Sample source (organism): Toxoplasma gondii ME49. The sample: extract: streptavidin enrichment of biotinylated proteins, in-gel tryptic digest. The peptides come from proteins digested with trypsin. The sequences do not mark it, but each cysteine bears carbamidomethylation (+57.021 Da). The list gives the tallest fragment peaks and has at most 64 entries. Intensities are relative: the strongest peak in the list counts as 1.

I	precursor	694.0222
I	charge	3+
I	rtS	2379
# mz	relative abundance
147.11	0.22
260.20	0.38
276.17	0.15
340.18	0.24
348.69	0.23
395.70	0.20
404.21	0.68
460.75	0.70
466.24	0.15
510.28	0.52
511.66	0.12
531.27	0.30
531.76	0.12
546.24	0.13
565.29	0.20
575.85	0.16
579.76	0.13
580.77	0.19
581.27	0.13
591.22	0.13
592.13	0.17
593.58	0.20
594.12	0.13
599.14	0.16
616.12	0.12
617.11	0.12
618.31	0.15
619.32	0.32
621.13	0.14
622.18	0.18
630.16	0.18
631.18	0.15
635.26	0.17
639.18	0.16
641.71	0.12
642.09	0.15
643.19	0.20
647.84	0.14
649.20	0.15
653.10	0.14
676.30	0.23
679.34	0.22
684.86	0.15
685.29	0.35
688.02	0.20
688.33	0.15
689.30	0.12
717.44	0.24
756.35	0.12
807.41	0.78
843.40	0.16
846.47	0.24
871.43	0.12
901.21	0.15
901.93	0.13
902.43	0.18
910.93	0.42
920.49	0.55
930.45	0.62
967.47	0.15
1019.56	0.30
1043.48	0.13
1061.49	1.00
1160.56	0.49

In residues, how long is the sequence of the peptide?
It has 18 residues.

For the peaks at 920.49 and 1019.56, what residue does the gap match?
The gap amounts to 99.07; the matching residue is valine (V) at residue mass 99.07.

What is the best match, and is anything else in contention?
RPPDVNQLVMSSHTEELK
Match confidence: secure, 99%
Other contenders: none

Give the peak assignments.
147.11 [y1] | 260.20 [y2] | 340.18 [b6^2] | 395.70 [b7-NH3^2] | 404.21 [b7^2] | 460.75 [b8^2] | 466.24 [b4] | 619.32 [b11^2] | 688.02 [prec-H2O^3] | 807.41 [b7] | 901.93 [b16-H2O^2] | 902.43 [b16-H2O^2 iso1] | 910.93 [b16^2] | 920.49 [b8] | 930.45 [y8] | 967.47 [b17^2] | 1019.56 [b9] | 1043.48 [y9-H2O] | 1061.49 [y9] | 1160.56 [y10]

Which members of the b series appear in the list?
b4, b6, b7, b8, b9, b11, b16 and b17.